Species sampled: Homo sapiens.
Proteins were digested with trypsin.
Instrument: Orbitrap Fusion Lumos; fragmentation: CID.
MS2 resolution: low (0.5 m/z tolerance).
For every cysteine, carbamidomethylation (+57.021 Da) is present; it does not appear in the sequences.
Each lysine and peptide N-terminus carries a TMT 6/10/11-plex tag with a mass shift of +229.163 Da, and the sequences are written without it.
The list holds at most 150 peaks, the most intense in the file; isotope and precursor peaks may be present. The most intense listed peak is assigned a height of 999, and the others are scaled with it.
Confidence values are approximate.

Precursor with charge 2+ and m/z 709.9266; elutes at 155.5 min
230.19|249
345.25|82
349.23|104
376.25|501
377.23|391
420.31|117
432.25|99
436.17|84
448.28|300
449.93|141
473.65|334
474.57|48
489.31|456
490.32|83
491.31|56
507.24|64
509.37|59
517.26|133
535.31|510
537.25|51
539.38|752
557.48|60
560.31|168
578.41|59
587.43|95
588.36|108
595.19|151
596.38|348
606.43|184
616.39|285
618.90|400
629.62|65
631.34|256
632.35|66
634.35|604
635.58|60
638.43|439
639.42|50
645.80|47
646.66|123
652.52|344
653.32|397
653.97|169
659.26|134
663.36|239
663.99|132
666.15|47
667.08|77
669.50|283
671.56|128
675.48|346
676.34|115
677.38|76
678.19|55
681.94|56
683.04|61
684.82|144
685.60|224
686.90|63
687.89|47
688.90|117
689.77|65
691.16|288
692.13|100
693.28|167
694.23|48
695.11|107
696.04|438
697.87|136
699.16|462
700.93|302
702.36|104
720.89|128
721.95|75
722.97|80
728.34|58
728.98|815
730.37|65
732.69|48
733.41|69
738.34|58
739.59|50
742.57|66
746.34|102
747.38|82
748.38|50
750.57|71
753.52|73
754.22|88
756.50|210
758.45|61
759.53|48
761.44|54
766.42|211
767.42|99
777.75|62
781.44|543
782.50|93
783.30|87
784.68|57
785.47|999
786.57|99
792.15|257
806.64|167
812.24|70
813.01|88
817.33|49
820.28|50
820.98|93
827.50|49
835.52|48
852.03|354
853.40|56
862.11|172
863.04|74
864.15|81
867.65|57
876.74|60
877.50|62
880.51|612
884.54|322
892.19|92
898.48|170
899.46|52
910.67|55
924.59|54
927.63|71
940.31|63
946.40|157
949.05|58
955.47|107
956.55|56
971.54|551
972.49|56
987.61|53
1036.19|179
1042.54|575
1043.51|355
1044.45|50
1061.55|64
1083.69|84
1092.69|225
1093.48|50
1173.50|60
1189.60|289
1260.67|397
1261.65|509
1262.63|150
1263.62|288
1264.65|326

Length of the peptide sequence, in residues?
8 residues.

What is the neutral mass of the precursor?
A neutral mass of 1417.839 Da follows from (m/z − 1.00728) × 2.

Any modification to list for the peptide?
The answer is no.

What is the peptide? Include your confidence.
FASVFVYK (near certain, 99%)

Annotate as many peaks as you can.
  376.25 y1 +K
  539.38 y2 +Y
  638.43 y3 +V
  785.47 y4 +F
  884.54 y5 +V
  971.54 y6 +S
  1042.54 y7 +A
  448.28 b2 +FA
  535.31 b3 +S
  634.35 b4 +V
  781.44 b5 +F
  880.51 b6 +V
  517.26 b3-H2O
  616.39 b4-H2O
  349.23 a1
  420.31 a2
  507.24 a3
  700.93 parent-H2O++
  639.42 y3 isotope
  782.50 b5 isotope
  786.57 y4 isotope
  972.49 y6 isotope

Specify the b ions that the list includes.
b2, b3, b4, b5 and b6.

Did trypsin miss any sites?
Missed cleavages: none.

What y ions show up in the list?
y1, y2, y3, y4, y5, y6 and y7.